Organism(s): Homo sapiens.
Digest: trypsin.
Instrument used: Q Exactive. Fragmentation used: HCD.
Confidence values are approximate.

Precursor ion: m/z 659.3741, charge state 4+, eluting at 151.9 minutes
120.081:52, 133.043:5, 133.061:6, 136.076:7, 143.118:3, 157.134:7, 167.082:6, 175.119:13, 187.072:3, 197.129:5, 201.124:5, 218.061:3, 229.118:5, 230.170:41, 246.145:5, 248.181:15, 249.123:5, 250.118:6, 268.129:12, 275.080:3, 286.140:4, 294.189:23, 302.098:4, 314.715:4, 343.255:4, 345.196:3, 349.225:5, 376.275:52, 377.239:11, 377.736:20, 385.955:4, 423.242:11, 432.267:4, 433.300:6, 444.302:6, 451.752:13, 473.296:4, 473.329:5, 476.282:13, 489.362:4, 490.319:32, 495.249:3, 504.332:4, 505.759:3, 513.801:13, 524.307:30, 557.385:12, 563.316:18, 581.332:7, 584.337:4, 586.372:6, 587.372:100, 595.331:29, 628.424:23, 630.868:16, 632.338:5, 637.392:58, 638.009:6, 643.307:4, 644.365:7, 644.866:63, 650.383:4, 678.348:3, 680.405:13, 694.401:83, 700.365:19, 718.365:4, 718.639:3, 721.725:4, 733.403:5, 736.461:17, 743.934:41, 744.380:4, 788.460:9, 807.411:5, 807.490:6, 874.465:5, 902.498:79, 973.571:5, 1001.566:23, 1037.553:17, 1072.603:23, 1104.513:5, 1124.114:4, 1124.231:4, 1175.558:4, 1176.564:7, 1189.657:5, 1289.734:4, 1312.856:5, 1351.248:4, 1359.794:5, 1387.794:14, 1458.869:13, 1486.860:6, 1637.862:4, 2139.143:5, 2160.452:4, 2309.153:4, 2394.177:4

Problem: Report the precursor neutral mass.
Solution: Applying (m/z − 1.00728) × 4 yields 2633.467 Da.

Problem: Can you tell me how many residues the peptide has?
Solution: Number of residues: 19.

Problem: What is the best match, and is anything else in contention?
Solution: [+229.1629]-FRLPPGEYVVVPSTFEPNK[+229.1629] (confidence 99%)

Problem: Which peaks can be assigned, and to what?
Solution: 376.275 y1, 490.319 y2, 587.372 y3, 294.189 y3 2+, 377.239 b1, 513.801 b7 2+, 1189.657 b8, 595.331 b8 2+, 644.866 b9 2+, 1387.794 b10, 694.401 b10 2+, 1486.860 b11, 743.934 b11 2+, 473.296 y2-NH3, 423.242 y5-H2O 2+, 1359.794 a10, 1458.869 a11, 187.072 int(GE), 197.129 int(VP), 249.123 int(TF), 268.129 int(PST-H2O), 286.140 int(PST), 643.307 int(PPGEYV), 120.081 imm. F, 136.076 imm. Y, 230.170 intact tag

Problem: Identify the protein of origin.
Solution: Calpain-1 catalytic subunit (CAPN1, P07384), residues 487 to 505.

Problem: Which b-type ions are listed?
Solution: b1, b7, b8, b9, b10 and b11.

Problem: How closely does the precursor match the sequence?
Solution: m/z calculated: 659.3729. Resulting error: +1.9 ppm.